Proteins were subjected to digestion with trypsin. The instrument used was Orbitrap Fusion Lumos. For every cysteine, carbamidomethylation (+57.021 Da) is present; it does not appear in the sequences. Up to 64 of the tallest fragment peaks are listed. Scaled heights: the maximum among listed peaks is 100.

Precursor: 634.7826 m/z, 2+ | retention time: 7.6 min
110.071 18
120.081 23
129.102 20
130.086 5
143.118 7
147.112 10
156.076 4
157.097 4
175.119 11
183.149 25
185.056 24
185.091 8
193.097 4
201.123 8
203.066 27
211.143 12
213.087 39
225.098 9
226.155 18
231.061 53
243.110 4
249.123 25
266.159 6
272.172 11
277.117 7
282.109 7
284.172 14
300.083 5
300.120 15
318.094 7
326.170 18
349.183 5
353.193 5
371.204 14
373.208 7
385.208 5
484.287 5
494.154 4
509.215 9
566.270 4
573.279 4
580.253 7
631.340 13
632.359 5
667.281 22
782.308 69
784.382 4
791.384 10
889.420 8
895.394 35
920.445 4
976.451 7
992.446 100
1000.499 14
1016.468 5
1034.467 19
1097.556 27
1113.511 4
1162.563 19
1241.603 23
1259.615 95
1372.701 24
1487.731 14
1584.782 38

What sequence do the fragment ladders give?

Precursor at m/z 634.7826 and 2+, hence neutral mass 1267.551 Da.

With water plus a proton (19.018) as the starting point, the y ladder from the C-terminus reads:
y1 175.119: +156.101 = R
y3 349.183: +174.064 = a mass that would fit S + S
y4 509.215: +160.032 = C(+57.02)
y5 580.253: +71.038 = A
y6 667.281: +87.028 = S
y7 782.308: +115.027 = D
y8 895.394: +113.086 = L/I
y9 992.446: +97.052 = P
MH+ exceeds the last y ion by 276.11, corresponding to a gap consistent with E + F

From these steps alone: <276.11>PLDSAC<174.064>R. Any L could be I.

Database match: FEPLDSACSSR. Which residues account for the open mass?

FE weighs 276.111, for the gap of 276.11.
SS weighs 174.064, for the gap of 174.064.
The peptide's calculated mass is 1267.550 Da.

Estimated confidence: 0.99
Fragment assignments: 992.446 y9; 782.308 y7; 895.394 y8; 249.123 a2; 120.081 immonium F; 667.281 y6; 326.170 PLD internal; 175.119 y1; 509.215 y4; 277.117 b2; 580.253 y5; 349.183 y3